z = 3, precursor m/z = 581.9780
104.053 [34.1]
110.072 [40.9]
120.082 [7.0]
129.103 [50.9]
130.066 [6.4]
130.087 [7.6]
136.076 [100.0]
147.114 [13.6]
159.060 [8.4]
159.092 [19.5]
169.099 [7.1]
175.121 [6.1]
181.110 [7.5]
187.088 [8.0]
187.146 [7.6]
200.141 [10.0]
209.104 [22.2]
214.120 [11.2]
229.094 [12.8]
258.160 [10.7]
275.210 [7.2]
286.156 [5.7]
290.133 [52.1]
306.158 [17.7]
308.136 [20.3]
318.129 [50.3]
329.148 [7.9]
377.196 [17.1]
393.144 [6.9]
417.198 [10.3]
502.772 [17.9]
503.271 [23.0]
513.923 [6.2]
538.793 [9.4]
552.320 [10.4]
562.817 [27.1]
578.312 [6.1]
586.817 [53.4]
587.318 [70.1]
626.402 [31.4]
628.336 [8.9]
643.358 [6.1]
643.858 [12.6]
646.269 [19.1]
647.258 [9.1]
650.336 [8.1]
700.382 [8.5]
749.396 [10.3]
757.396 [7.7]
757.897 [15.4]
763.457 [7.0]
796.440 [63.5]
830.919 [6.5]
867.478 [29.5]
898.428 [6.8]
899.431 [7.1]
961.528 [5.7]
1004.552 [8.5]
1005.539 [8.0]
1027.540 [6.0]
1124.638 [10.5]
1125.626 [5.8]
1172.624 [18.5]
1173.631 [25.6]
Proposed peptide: GGVQFMPTYHPAAVLR
Assignment confidence: high, 90%
Mods: none; Formula: C80H122N22O20S; Calculated mass: 1742.8926 Da; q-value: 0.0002; Protein match: Type-4 uracil-DNA glycosylase (DEACI_0387, A0A8S0WH84); Residues: 157-172; Residues whose order the peaks leave open: G1-V3, Q4-F5, P7-Y9, P11-L15
Fragment annotation: 136.076 is imm(Y); 110.072 is imm(H); 104.053 is imm(M); 626.402 is y_6; 562.817 is y_10^2; 306.158 is internal HPA; 377.196 is internal HPAA; 214.120 is b_3; 1124.638 is y_10; 628.336 is y_11^2; 757.396 is y_13-NH3^2; 120.082 is imm(F); 763.457 is y_7; 175.121 is y_1
Probably mixed in: MWVNDYNNLPAHAPFGGYKK [z=4] - 147.114 is y_1; 275.210 is y_2; 318.129 is b_2; 417.198 is b_3; 552.320 is y_5; 646.269 is b_5; 796.440 is y_7; 867.478 is y_8; 1172.624 is y_11

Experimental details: Sample species: Acididesulfobacillus acetoxydans. Acididesulfobacillus acetoxydans, an acidophilic sulfate reducer, was grown with nitrate or sulfate as electron acceptor to find enzymes of dissimilatory nitrate reduction to ammonium. Comparative proteomics of four biological replicates per condition was performed. Conditions of this sample: strain: DSM 29876; material: cells; medium: anoxic basal medium with glycerol and yeast extract; time: mid-exponential phase; treatment: nitrate as electron acceptor (20 mM nitrate). The proteins were cleaved with trypsin. Measured on Orbitrap Exploris 480 (HCD).